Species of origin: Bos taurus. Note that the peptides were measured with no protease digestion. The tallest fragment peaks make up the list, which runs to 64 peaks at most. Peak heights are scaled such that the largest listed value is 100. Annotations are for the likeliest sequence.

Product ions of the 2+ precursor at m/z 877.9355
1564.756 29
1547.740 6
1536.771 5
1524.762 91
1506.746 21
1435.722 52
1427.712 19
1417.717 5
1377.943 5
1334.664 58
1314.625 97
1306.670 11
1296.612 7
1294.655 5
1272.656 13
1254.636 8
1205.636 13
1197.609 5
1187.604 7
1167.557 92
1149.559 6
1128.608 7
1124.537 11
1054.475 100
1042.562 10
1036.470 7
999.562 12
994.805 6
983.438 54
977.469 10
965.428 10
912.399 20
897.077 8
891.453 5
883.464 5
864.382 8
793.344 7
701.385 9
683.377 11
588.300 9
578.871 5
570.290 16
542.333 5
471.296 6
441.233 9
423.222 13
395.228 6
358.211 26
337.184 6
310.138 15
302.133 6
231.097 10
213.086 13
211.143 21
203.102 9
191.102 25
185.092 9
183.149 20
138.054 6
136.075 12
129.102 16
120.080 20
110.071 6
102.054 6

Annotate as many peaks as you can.
a1 (102.05) | imm. F (120.08) | imm. Y (136.08) | int(PL-CO) (183.15) | y2 (191.10) | a2 (203.10) | int(PL) (211.14) | b2-H2O (213.09) | b2 (231.10) | y3-H2O (302.13) | b3-H2O (310.14) | int(PLF) (358.21) | b4-H2O (423.22) | b4 (441.23) | int(PLFL) (471.30) | int(PLFLA) (542.33) | b5-H2O (570.29) | b5 (588.30) | b6-H2O (683.38) | b6 (701.39) | y8 (912.40) | y9-H2O (965.43) | y9 (983.44) | b9 (999.56) | y10-H2O (1036.47) | y10 (1054.48) | b10 (1128.61) | y11-H2O (1149.56) | y11 (1167.56) | b12-H2O (1254.64) | b12 (1272.66) | y12-H2O (1296.61) | y12 (1314.63) | b13-H2O (1417.72) | y13 (1427.71) | b13 (1435.72) | y14-H2O (1506.75) | y14 (1524.76) | a14 (1536.77) | b14-NH3 (1547.74) | b14 (1564.76)

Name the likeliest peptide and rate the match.
ETPLFLAAREGSYETA (confidence 99%)

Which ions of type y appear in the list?
y2, y8, y9, y10, y11, y12, y13 and y14.

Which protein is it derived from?
Neurogenic locus notch homolog protein 1 (NOTCH1, F1MSM3), residues 2051 to 2066.